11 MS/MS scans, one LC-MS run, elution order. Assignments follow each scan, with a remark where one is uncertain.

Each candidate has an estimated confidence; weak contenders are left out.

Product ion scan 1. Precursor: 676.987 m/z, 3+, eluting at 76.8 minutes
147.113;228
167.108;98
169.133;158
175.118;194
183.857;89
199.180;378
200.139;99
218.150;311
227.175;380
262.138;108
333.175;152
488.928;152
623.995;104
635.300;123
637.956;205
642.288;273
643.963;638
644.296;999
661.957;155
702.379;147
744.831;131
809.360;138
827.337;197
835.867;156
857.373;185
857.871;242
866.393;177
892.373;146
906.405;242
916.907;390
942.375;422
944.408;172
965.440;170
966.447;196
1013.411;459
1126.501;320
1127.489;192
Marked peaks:
| m/z | ion |
|---|---|
| 147.113 | y_1 +K |
| 218.150 | y_2 +A |
| 333.175 | y_3 +D |
| 744.831 | y_14^2 |
| 866.393 | y_16^2 +DK |
| 916.907 | y_17^2 +T |
| 965.440 | y_18^2 +P |
| 643.963 | y_18^3 |
| 906.405 | b_17^2 |
| 200.139 | y_2-H2O |
| 857.871 | y_16-NH3^2 |
| 169.133 | a_2 |
| 644.296 | y_18^3+i |
Peptide: VPTDKIAITGSVESMEDAK plus a calcium ion in place of two protons (+37.947 Da), site not determined [40%]
Observed mass: 2027.939 Da

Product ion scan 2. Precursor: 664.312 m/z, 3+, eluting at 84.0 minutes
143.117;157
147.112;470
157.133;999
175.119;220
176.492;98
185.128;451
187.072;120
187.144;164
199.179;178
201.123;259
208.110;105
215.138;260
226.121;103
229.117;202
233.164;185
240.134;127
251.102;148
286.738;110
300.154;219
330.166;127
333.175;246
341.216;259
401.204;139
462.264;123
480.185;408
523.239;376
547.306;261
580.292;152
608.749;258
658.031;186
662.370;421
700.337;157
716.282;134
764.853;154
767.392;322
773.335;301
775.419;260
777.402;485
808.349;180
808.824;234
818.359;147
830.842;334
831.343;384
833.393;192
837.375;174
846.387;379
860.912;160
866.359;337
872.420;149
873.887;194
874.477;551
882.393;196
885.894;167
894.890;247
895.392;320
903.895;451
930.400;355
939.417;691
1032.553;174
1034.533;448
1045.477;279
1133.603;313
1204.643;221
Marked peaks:
| m/z | ion |
|---|---|
| 147.112 | y_1 +K |
| 333.175 | y_3 +AD |
| 547.306 | y_5 +TI |
| 775.419 | y_7 +LD |
| 1032.553 | y_9 +EK |
| 700.337 | y_12^2 +ITD(ca) |
| 764.853 | y_13^2 +E |
| 846.387 | y_14^2 +Y |
| 903.895 | y_15^2 +D |
| 939.417 | y_16^2 +A |
| 185.128 | b_2 +LA |
| 300.154 | b_3 +D |
| 608.749 | b_10^2 |
| 773.335 | b_13^2 +LDT |
| 837.375 | y_14-H2O^2 |
| 894.890 | y_15-H2O^2 |
| 895.392 | y_15-NH3^2 |
| 157.133 | a_2 |
| 330.166 | internal LDT |
| 401.204 | internal DTIA |
Peptide: LADYEITDEKLDTIADK with a calcium ion in place of two protons (+37.947 Da) (unlocalised) [90%]
Organism: Bacillus atrophaeus
Observed mass: 1989.914 Da

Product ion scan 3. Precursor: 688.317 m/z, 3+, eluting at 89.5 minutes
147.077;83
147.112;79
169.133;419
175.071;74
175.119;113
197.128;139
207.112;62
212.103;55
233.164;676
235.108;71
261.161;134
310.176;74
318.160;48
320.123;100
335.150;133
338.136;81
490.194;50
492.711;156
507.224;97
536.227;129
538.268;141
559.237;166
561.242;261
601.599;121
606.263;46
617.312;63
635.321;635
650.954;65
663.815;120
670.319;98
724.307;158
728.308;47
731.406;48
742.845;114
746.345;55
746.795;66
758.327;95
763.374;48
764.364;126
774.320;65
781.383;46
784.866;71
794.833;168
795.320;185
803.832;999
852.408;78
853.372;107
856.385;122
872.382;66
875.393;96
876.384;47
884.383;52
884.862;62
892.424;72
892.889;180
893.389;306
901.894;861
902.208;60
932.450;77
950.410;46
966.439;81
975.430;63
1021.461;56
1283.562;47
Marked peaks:
| m/z | ion |
|---|---|
| 175.119 | y_1 +R |
| 335.150 | y_2 +C(cam) |
| 561.242 | y_4 +PE |
| 724.307 | y_5 +Y |
| 852.408 | y_6 +K |
| 966.439 | y_7 +N |
| 803.832 | y_12^2 |
| 853.372 | y_13^2 +V |
| 901.894 | y_14^2 +P |
| 601.599 | y_14^3 |
| 975.430 | y_15^2 +F |
| 261.161 | b_2 +LF |
| 670.319 | b_11^2 |
| 746.795 | y_11-NH3^2 |
| 794.833 | y_12-H2O^2 |
| 795.320 | y_12-NH3^2 |
| 892.889 | y_14-H2O^2 |
| 893.389 | y_14-NH3^2 |
| 742.845 | b_12-H2O^2 |
| 856.385 | b_14-NH3^2 |
| 233.164 | a_2 |
| 169.133 | internal PV-CO |
| 197.128 | internal PV |
| 212.103 | internal PN |
Peptide: LFPVPNYDINKYPEC(cam)R + a calcium ion in place of two protons (+37.947 Da) (site open) [90%]
Organism: Bacillus atrophaeus
Observed mass: 2061.929 Da

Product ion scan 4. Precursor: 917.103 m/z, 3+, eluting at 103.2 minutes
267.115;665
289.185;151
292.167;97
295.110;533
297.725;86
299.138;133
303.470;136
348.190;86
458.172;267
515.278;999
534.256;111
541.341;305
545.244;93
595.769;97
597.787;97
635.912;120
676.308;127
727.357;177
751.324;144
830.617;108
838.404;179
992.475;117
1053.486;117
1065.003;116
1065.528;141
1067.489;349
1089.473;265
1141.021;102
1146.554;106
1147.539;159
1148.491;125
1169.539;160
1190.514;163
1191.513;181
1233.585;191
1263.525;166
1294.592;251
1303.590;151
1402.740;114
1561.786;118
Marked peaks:
| m/z | ion |
|---|---|
| 289.185 | y_3 +AAK |
| 515.278 | y_5 +PE |
| 727.357 | y_7 +PD |
| 1089.473 | y_10 +PD(na)Q |
| 545.244 | y_10^2 |
| 1190.514 | y_11 +T |
| 595.769 | y_11^2 |
| 1303.590 | y_12 +I |
| 1146.554 | y_20^2 |
| 295.110 | b_2 +MY |
| 458.172 | b_3 +Y |
| 1233.585 | b_9 |
| 838.404 | y_8-NH3 |
| 992.475 | y_18-NH3^2 |
| 267.115 | a_2 |
| 1191.513 | y_11+i |
Peptide: MYYYKEELINVITPDQPDPEAAK + a sodium ion in place of a proton (+21.982 Da) (site open) [40%]
Observed mass: 2748.287 Da

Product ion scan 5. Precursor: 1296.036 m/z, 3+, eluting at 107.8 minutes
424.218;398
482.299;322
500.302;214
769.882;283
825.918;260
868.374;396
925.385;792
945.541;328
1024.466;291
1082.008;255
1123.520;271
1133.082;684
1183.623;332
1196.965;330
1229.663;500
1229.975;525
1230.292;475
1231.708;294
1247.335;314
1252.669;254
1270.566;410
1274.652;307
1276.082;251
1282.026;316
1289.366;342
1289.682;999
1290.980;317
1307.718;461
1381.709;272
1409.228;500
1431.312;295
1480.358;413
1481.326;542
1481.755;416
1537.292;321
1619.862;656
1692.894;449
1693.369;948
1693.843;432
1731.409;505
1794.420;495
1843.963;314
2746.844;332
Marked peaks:
| m/z | ion |
|---|---|
| 424.218 | y_4 |
| 868.374 | y_8 |
| 925.385 | y_9 +G |
| 1024.466 | y_10 +V |
| 1123.520 | y_11 +V |
| 1133.082 | y_20^2 |
| 1274.652 | y_23^2 +PAD |
| 1409.228 | y_25^2 +RI |
| 1692.894 | y_30^2 |
| 500.302 | b_5 |
| 1480.358 | b_26^2 |
| 482.299 | b_5-H2O |
| 1289.366 | prec-H2O^3 |
| 1289.682 | prec-NH3^3 |
Peptide: VVVTTPELLDRIPADRLPHLQHIFVVGGEEEYGGK at M+2 [85%]
Calculated monoisotopic mass: 3883.0632 Da
Share of listed intensity explained: 36%
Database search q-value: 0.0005
Organism: Bacillus atrophaeus
Observed mass: 3885.086 Da (M+2 peak)

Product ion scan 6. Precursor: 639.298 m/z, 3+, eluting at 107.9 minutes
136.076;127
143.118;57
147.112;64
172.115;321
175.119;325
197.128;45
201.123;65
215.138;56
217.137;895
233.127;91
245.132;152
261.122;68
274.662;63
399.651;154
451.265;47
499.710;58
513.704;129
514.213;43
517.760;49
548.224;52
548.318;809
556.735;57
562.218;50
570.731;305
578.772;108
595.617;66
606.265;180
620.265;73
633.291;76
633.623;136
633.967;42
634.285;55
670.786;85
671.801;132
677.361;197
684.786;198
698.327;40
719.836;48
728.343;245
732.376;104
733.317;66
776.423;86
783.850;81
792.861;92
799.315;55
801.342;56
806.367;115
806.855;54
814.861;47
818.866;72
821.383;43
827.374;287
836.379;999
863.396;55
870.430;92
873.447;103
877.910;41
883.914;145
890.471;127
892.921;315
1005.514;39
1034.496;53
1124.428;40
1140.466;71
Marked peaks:
| m/z | ion |
|---|---|
| 175.119 | y_1 +R |
| 451.265 | y_3 +YI |
| 548.318 | y_4 +P |
| 274.662 | y_4^2 |
| 677.361 | y_5 +E |
| 776.423 | y_6 +V |
| 890.471 | y_7 +N |
| 671.801 | y_11^2 |
| 728.343 | y_12^2 +I |
| 792.861 | y_13^2 +E |
| 836.379 | y_14^2 +S |
| 892.921 | y_15^2 +L |
| 595.617 | y_15^3 |
| 245.132 | b_2 +ML |
| 1140.466 | b_10 |
| 873.447 | y_7-NH3 |
| 634.285 | y_10-H2O^2 |
| 719.836 | y_12-NH3^2 |
| 783.850 | y_13-H2O^2 |
| 827.374 | y_14-H2O^2 |
| 883.914 | y_15-H2O^2 |
| 217.137 | a_2 |
| 633.291 | prec-H2O^3 |
| 633.623 | prec-NH3^3 |
| 201.123 | internal LS |
| 233.127 | internal PY-CO |
| 261.122 | internal PY |
| 136.076 | immonium Y |
Peptide: MLSEIGEVENVEPYIR with a calcium ion in place of two protons (+37.947 Da); the site is not settled [90%]
Organism: Bacillus atrophaeus
Observed mass: 1914.872 Da

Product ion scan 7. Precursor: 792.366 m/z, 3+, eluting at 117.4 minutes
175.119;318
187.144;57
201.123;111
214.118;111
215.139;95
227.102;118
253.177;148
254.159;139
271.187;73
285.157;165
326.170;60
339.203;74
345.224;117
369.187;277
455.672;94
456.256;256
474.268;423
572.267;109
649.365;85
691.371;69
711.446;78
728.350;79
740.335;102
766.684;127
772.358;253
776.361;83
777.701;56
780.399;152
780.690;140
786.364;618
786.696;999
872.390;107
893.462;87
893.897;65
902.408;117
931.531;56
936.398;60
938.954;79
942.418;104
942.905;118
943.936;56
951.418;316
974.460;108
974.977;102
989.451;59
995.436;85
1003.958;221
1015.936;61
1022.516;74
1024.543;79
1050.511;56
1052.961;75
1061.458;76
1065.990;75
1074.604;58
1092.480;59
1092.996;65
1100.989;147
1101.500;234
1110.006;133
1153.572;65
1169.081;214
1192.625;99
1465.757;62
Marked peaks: -
Peptide: no reliable match
Observed mass: 2374.076 Da

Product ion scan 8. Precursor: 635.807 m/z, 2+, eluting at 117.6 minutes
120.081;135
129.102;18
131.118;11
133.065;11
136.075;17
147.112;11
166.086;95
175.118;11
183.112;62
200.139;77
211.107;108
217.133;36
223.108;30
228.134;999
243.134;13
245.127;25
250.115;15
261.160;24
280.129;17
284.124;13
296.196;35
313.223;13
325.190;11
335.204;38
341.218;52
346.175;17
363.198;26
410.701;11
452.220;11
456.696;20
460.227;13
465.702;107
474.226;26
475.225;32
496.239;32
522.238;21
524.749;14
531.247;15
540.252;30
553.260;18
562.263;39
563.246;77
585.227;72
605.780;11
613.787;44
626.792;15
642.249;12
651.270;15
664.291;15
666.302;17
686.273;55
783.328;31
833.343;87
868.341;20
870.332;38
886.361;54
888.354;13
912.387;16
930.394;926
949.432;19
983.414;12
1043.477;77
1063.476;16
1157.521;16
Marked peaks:
| m/z | ion |
|---|---|
| 166.086 | y_1 +F |
| 223.108 | y_2 +G |
| 280.129 | y_3 +G |
| 585.227 | y_6 +PGE(na) |
| 686.273 | y_7 +T |
| 833.343 | y_8 +F |
| 930.394 | y_9 +P |
| 1043.477 | y_10 +I |
| 1157.521 | y_11 +N |
| 228.134 | b_2 +LN |
| 341.218 | b_3 +I |
| 912.387 | y_9-H2O |
| 211.107 | b_2-NH3 |
| 200.139 | a_2 |
| 313.223 | a_3 |
| 217.133 | internal PF-CO |
| 245.127 | internal PF |
| 346.175 | internal PFT |
| 651.270 | internal PFTPGE(na) |
| 120.081 | immonium F |
Peptide: LNIPFTPGEGGF with a sodium ion in place of a proton (+21.982 Da); the site is not settled [90%]
Organism: Bacillus atrophaeus
Observed mass: 1269.599 Da

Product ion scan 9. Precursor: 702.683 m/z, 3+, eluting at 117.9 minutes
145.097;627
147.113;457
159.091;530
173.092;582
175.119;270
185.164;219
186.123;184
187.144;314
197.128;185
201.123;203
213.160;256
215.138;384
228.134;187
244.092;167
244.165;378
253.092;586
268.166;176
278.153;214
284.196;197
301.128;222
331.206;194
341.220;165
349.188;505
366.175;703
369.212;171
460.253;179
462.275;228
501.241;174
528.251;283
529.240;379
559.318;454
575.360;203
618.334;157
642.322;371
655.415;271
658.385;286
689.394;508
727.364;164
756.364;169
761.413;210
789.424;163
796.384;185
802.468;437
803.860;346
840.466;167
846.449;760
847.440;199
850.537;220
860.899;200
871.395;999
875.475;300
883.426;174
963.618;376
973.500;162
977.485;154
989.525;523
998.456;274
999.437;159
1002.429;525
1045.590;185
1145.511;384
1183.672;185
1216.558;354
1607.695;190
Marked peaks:
| m/z | ion |
|---|---|
| 147.113 | y_1 +K |
| 278.153 | y_2 +M |
| 349.188 | y_3 +A |
| 462.275 | y_4 +I |
| 575.360 | y_5 +L |
| 689.394 | y_6 +N |
| 875.475 | y_7 +W |
| 989.525 | y_8 +N |
| 253.092 | b_2 +DH |
| 366.175 | b_3 +L |
| 529.240 | b_4 +Y |
| 642.322 | b_5 +L |
| 756.364 | b_6 +N |
| 871.395 | b_7 +D |
| 1002.429 | b_8 +M |
| 501.241 | a_4 |
| 341.220 | internal NLI |
| 528.251 | internal LNWN |
| 159.091 | immonium W |
Peptide: DHLYLNDMLNWNLIAMK at M+2 [99%]
Calculated monoisotopic mass: 2103.0282 Da
Share of listed intensity explained: 40%
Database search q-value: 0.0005
Organism: Bacillus atrophaeus
Observed mass: 2105.027 Da (M+2 peak)

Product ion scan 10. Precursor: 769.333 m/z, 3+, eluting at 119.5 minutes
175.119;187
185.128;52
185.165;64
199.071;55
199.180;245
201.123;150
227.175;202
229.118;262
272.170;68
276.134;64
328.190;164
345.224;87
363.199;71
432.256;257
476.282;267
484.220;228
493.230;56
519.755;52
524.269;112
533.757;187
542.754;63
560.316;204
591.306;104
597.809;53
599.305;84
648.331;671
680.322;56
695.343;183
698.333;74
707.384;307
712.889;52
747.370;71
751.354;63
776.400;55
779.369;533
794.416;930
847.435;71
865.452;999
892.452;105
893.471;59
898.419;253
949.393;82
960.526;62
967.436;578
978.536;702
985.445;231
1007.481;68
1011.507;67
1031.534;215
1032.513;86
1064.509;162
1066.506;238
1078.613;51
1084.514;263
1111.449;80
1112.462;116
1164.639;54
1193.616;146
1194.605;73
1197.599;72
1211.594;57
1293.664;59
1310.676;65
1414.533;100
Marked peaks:
| m/z | ion |
|---|---|
| 175.119 | y_1 +R |
| 363.199 | y_3 +TS |
| 476.282 | y_4 +I |
| 591.306 | y_5 +D |
| 648.331 | y_6 +G |
| 779.369 | y_7 +M |
| 892.452 | y_8 +I |
| 1007.481 | y_9 +D |
| 1064.509 | y_10 +G |
| 229.118 | b_2 +VE |
| 328.190 | b_3 +V |
| 1111.449 | b_9 |
| 1414.533 | b_12 +MGD |
| 201.123 | a_2 |
Peptide: VEVVIPEEYMGDIMGDITSR and an iron(III) ion in place of three protons (+52.911 Da), position not fixed by the fragments [90%]
Organism: Bacillus atrophaeus
Observed mass: 2304.977 Da

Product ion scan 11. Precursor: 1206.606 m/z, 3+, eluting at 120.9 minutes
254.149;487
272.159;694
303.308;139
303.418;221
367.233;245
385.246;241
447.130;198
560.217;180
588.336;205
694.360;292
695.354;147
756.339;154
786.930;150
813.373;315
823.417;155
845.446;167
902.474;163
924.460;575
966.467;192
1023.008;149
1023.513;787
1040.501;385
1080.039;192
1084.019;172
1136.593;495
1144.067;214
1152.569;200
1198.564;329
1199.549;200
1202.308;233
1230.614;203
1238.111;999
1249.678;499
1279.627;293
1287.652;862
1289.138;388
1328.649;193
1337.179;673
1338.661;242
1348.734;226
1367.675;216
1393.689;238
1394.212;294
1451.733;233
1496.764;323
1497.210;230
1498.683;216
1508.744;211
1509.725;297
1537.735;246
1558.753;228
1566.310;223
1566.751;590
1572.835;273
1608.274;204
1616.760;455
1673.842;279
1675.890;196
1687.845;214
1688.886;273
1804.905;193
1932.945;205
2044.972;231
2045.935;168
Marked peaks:
| m/z | ion |
|---|---|
| 694.360 | y_6 |
| 823.417 | y_7 +E |
| 924.460 | y_8 +T |
| 1023.513 | y_9 +V |
| 1136.593 | y_10 +I |
| 1249.678 | y_11 +L |
| 1348.734 | y_12 +V |
| 1572.835 | y_14 +SH |
| 786.930 | y_14^2 |
| 1687.845 | y_15 +D |
| 966.467 | y_17^2 +ED |
| 1023.008 | y_18^2 +L |
| 1144.067 | y_20^2 +EI |
| 1238.111 | y_22^2 +GM |
| 1287.652 | y_23^2 +V |
| 1337.179 | y_24^2 +V |
| 1508.744 | y_27^2 +DDI |
| 1616.760 | y_29^2 +TD |
| 272.159 | b_3 +GIT |
| 385.246 | b_4 +L |
| 2044.972 | b_19 |
| 1328.649 | y_24-NH3^2 |
| 1608.274 | y_29-NH3^2 |
| 254.149 | b_3-H2O |
| 367.233 | b_4-H2O |
| 813.373 | b_8-H2O |
Peptide: GITLTDDDIVVGMEILEDDSHVLIVTENGYGKR at M+1 [99%]
Calculated monoisotopic mass: 3615.7978 Da
Share of listed intensity explained: 53%
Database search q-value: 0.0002
Organism: Bacillus atrophaeus
Observed mass: 3616.796 Da (M+1 peak)

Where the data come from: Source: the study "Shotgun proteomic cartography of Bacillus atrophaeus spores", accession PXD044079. Sample species: Bacillus atrophaeus ATCC 9372. Recorded for this sample: strain: ATCC 9372; material: spores; extract: SDS-PAGE single band, trypsin digest. Protease used: trypsin. MS/MS acquired on Q Exactive HF.